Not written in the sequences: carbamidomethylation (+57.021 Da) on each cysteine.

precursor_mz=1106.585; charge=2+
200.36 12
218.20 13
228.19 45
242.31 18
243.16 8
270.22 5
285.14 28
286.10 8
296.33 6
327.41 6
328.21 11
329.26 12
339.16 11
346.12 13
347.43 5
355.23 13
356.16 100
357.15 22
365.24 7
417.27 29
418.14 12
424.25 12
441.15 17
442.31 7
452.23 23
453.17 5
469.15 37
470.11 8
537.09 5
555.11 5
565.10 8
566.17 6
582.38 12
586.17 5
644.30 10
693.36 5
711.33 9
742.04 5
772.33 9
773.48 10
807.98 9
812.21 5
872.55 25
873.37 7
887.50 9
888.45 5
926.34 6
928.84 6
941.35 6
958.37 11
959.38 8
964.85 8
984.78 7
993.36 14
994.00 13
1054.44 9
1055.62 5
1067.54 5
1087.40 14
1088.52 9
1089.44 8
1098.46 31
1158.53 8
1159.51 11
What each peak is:
218.20  y2+
346.12  y3+
417.27  y4+
644.30  y6+
772.33  y7+
887.50  y8+
958.37  y9+
1087.40  y10+
1158.53  y11+
872.55  y16++
228.19  b2+
285.14  b3+
356.16  b4+
469.15  b5+
582.38  b6+
926.34  b9+
1054.44  b10+
329.26  y3-NH3+
941.35  y9-NH3+
339.16  b4-NH3+
452.23  b5-NH3+
693.36  b7-NH3+
441.15  a5+
328.21  a4+ or y3-H2O+
1098.46  prec-NH3++
357.15  b4+ iso1
453.17  b5-NH3+ iso1
470.11  b5+ iso1
888.45  y8+ iso1
959.38  y9+ iso1
1055.62  b10+ iso1
1088.52  y10+ iso1
ID: NIGAILQTDQAEADKNIAQAK (99%)
Mods: none
Formula: C93H158N28O34
Theoretical neutral mass: 2211.1495 Da
Explained intensity: 68%
Bonds covered: 15 of 20
Species: Bacillus subtilis

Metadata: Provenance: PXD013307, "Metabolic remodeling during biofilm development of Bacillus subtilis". Sample source (organism): Bacillus subtilis subsp. subtilis NCIB 3610 = ATCC 6051 = DSM 10. The peptides result from digestion with trypsin. Tandem mass spectra were obtained by HCD. Expect fragment mass errors of up to 0.5 m/z.